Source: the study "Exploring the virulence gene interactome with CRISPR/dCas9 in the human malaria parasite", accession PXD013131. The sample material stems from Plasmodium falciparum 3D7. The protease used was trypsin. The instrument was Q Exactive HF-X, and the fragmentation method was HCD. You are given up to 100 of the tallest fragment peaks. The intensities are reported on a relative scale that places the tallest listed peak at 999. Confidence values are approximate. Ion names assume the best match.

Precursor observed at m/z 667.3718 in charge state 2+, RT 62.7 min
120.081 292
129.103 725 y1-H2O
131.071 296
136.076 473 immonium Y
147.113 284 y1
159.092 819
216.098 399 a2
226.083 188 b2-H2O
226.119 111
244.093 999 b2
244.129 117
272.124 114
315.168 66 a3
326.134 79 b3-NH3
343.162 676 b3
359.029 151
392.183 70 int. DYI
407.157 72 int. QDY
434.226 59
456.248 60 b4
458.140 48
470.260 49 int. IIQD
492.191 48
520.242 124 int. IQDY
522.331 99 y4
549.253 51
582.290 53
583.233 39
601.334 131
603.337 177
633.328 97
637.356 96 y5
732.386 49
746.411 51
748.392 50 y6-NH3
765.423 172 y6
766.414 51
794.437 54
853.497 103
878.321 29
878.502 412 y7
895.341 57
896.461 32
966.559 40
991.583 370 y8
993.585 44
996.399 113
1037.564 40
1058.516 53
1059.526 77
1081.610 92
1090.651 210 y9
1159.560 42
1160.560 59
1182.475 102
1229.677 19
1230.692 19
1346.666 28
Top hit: NEVIIQDYIVK (confidence 99%)
Modified residues: none | Calculated monoisotopic mass: 1332.7289 Da | Mass error: +0.1 ppm | Intensity explained: 60% | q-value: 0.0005 | Observed mass: 1332.729 Da | Order not shown by the fragments: N1-E2, Y8-V10